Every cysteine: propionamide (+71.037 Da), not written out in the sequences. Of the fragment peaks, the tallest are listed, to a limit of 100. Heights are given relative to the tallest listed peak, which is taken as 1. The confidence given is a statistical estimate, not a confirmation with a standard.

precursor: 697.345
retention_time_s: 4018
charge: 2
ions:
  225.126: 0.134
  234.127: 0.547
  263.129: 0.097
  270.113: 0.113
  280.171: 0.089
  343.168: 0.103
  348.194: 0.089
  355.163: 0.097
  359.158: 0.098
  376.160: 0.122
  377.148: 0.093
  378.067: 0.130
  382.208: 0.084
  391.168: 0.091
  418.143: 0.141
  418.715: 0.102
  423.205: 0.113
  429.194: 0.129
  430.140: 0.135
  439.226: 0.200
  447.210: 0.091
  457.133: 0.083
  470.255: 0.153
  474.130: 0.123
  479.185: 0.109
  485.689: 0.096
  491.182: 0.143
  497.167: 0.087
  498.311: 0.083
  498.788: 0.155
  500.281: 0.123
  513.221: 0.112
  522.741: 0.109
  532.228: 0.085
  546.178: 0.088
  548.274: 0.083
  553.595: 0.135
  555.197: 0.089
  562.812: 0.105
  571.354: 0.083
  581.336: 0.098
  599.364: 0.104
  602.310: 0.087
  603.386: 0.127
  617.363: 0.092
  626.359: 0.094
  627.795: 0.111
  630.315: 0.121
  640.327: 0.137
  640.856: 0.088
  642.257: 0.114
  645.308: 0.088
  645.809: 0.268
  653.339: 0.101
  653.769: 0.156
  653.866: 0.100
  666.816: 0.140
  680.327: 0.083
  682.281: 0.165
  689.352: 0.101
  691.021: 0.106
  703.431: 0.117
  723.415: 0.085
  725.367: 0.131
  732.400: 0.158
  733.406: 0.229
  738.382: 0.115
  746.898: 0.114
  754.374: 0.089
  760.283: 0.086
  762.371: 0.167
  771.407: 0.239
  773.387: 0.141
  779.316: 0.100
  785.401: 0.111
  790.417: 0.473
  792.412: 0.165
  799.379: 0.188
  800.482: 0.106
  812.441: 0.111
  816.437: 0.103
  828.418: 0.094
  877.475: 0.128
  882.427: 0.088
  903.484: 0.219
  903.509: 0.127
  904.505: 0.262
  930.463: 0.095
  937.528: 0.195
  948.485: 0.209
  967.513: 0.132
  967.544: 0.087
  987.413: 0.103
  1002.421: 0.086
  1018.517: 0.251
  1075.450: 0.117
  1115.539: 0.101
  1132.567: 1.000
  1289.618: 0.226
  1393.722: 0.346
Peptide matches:
#1 NFNDLCENLLK, very high
PTMs: only the fixed ones; Matched intensity: 22%; Measured neutral mass: 1392.675 Da; Stretches of unproven order: C6-K11
Fragment assignments:
y9+	1132.57
a2+	234.13
y6+	790.42
y8+	1018.52
b4+	491.18
y6-NH3+	773.39
y10++	640.33
y7+	903.51
b3+	376.16
y9-NH3+	1115.54
internal FND	377.15

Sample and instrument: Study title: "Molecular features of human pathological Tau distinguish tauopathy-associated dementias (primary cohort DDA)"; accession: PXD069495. The sample analysed here came from Homo sapiens. Sample details: material: cerebral cortex; clinical group: chronic traumatic encephalopathy; extract: sarkosyl-insoluble fraction. The protein sample was treated with trypsin for digestion. Instrument of acquisition: timsTOF Pro.